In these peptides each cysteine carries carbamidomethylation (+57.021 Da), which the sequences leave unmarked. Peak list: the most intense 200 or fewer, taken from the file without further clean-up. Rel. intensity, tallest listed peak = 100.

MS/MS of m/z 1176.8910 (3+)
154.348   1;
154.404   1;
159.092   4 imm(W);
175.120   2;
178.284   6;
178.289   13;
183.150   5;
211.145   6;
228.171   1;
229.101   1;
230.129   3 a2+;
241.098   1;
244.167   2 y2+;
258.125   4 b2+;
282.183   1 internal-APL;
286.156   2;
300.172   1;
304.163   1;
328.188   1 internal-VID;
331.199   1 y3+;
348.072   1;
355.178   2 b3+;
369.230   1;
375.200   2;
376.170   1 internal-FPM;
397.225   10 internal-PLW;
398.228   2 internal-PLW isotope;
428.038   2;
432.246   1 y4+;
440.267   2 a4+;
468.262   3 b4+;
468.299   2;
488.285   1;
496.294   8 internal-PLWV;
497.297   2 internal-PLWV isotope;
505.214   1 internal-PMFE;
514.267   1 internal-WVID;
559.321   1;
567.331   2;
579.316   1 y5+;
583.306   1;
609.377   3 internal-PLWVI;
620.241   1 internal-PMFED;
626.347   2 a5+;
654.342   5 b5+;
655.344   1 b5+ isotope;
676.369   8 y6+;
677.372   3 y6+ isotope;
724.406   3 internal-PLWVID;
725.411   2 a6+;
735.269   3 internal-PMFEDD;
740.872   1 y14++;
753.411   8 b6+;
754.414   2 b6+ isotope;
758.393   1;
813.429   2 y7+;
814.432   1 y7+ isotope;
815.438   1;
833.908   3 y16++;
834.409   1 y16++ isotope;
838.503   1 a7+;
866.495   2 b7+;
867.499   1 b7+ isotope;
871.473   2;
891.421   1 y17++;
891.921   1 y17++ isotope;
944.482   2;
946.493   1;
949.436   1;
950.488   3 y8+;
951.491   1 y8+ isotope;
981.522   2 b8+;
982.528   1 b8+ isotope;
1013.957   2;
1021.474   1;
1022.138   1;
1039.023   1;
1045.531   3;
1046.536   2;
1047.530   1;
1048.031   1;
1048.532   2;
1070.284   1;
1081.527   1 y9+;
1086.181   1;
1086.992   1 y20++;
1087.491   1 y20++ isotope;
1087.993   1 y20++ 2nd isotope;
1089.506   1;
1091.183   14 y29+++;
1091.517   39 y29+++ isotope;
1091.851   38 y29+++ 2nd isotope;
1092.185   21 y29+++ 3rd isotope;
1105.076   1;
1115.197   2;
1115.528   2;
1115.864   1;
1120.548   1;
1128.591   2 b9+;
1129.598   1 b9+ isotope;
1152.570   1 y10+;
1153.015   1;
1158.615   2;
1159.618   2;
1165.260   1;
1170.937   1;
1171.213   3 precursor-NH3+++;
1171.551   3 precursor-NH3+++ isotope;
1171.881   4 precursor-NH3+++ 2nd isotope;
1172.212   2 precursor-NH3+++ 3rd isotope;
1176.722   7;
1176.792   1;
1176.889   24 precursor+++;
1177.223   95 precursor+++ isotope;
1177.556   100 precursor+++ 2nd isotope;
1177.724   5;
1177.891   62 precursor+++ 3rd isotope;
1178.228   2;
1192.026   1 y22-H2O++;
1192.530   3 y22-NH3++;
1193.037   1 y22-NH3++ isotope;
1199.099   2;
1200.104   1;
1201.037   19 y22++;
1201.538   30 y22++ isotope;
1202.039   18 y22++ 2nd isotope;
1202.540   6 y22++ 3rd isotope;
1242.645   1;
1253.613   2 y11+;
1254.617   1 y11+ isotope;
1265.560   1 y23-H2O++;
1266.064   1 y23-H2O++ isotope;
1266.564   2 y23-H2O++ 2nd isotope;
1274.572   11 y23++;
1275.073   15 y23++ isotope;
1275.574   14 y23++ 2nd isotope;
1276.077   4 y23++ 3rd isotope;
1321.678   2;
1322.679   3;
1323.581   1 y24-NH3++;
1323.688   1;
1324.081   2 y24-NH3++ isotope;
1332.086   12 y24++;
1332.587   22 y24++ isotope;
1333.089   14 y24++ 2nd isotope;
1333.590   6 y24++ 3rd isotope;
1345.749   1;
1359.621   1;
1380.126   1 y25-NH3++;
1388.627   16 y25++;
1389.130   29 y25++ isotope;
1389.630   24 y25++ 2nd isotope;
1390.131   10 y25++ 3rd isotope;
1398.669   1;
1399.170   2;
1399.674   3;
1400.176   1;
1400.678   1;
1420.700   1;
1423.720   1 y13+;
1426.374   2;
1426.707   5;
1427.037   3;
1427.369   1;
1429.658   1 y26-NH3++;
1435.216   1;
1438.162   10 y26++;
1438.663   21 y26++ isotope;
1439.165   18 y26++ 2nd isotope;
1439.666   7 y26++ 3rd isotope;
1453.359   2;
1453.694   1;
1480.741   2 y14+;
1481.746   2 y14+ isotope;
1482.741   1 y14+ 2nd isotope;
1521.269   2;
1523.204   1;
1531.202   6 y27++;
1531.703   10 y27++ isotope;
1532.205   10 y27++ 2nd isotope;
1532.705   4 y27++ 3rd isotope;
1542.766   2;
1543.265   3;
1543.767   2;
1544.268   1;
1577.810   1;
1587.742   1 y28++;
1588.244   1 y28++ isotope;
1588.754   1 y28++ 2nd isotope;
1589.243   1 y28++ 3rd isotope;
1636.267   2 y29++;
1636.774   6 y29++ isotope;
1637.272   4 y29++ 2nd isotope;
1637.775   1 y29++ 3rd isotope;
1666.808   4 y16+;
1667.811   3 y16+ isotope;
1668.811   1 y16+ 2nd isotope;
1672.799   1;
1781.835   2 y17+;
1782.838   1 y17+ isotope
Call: WAPLWVIDFPMFEDDGEGGLTAMHHPFTSPK
Estimated confidence: very strong
Modifications: none; Formula: C165H230N38O45S2; Monoisotopic mass: 3527.6319 Da; Intensity explained: 85%; Backbone bonds with an ion: 23 of 30; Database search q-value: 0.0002; Species: Escherichia coli

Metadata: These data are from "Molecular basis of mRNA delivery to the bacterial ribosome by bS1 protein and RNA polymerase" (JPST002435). The sample originates from Escherichia coli. The sample: fraction: peptide SEC fraction 6. The digest was prepared with trypsin. The spectra come from Orbitrap Fusion Lumos, and fragmentation was by HCD.